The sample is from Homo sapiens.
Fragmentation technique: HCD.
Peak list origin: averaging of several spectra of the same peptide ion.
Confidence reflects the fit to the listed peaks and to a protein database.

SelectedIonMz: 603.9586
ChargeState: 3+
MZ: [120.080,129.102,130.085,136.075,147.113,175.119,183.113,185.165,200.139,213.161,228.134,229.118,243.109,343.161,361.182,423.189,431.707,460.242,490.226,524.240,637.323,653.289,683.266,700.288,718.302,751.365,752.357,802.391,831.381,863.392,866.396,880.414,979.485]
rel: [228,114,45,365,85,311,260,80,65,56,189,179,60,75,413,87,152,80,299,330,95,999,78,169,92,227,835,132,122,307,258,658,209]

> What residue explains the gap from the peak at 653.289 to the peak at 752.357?
With a residue mass of 99.068, valine (V) matches the gap of 99.068.

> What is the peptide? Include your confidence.
1. SDNQSSVLVQVYEGER, 99%

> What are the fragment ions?
imm Y (136.08) | y1 (175.12) | internal VL-CO (185.17) | internal VQ-CO (200.14) | internal VL (213.16) | internal VQ (228.13) | internal NQ (243.11) | y3 (361.18) | y7-H2O++ (431.71) | y4 (490.23) | y5 (653.29) | b7-H2O (700.29) | b7 (718.30) | y6 (752.36) | b8 (831.38) | y7-NH3 (863.39) | y7 (880.41) | y8 (979.49)

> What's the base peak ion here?
The signal at m/z 653.289 is annotated y5: the last 5 residues (YEGER), charge 1+.

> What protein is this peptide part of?
Heat shock-related 70 kDa protein 2 (HSPA2, P54652), residues 435 to 450.

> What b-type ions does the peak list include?
b7 and b8.

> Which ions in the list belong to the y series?
y1, y3, y4, y5, y6, y7 and y8.